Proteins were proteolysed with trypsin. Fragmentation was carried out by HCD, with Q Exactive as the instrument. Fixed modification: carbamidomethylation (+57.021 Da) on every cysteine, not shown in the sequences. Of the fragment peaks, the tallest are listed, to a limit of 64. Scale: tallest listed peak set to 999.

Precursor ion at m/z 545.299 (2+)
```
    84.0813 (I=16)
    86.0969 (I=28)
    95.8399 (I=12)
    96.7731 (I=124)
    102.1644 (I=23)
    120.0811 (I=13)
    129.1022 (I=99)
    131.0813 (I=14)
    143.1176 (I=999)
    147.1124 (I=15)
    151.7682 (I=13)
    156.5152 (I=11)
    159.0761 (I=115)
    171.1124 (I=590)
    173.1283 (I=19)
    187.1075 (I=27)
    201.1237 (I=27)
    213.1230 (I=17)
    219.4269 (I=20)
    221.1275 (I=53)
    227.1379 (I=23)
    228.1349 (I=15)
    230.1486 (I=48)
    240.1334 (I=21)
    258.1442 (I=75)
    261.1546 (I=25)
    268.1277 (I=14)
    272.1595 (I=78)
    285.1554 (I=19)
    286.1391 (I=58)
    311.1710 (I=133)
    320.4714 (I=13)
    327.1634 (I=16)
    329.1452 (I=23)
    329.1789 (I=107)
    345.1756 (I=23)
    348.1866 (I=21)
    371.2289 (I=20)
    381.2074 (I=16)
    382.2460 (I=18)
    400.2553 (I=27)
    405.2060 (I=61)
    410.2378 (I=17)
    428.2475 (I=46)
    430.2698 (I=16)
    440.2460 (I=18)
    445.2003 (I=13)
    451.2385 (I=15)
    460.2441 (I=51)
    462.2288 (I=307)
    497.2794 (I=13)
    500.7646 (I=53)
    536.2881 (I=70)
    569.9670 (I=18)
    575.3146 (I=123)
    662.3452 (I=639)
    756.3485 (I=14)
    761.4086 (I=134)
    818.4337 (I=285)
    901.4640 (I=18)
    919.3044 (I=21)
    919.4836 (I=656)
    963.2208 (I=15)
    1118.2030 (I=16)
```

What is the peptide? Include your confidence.
AVTGVSLGGSNK
Est. probability: 99%

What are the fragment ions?
84.0813 K-NH3 immonium; 86.0969 L/I immonium; 129.1022 y1-H2O; 131.0813 internal-TG-CO; 143.1176 a2; 147.1124 y1; 159.0761 internal-TG; 171.1124 b2; 173.1283 internal-VT-CO; 187.1075 internal-VS; 201.1237 internal-VT; 228.1349 internal-LGG; 240.1334 internal-VTG-H2O; 258.1442 internal-VTG; 261.1546 y2; 272.1595 b3; 311.1710 b4-H2O; 329.1789 b4; 345.1756 internal-TGVS; 348.1866 y3; 381.2074 y8++; 400.2553 a5; 405.2060 y4; 410.2378 b5-H2O; 428.2475 b5; 445.2003 y5-NH3; 451.2385 y10-H2O++; 460.2441 y10++; 462.2288 y5; 536.2881 prec-H2O++; 575.3146 y6; 662.3452 y7; 761.4086 y8; 818.4337 y9; 901.4640 y10-H2O; 919.4836 y10

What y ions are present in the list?
y1, y2, y3, y4, y5, y6, y7, y8, y9 and y10.

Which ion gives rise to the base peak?
The m/z 143.1176 peak is a2, meaning the first 2 residues (AV), charge 1+, minus CO.

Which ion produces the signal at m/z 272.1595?
That peak, m/z 272.1595, is b3: the first 3 residues (AVT), charge 1+.

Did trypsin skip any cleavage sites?
No, none.